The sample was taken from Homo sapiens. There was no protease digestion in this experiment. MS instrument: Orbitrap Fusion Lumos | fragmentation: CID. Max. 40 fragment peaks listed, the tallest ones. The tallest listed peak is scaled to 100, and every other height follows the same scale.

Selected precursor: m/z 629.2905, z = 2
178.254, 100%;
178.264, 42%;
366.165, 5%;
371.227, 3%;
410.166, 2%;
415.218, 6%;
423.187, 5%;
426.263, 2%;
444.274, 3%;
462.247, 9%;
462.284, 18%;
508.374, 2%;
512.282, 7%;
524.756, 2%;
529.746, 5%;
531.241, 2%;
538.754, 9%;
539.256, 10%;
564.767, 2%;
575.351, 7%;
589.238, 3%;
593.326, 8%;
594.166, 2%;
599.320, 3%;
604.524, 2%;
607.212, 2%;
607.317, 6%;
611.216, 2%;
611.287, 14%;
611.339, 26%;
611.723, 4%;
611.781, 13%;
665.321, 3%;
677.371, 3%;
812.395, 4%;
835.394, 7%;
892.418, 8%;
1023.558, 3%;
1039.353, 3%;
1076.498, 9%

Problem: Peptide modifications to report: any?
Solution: Yes - acetylation on the N-terminus.

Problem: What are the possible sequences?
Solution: (ac)-SSTQFNKGPSY (confidence 99%)

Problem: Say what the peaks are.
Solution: [(366.165, "y3"), (423.187, "y4"), (529.746, "b10-H2O++"), (538.754, "b10++"), (539.256, "b10++ isotope"), (564.767, "y10++"), (665.321, "y6"), (812.395, "y7"), (835.394, "b7"), (892.418, "b8"), (1076.498, "b10")]

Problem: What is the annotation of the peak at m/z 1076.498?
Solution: What appears at m/z 1076.498 is b10, namely the first 10 residues (SSTQFNKGPS), charge 1+.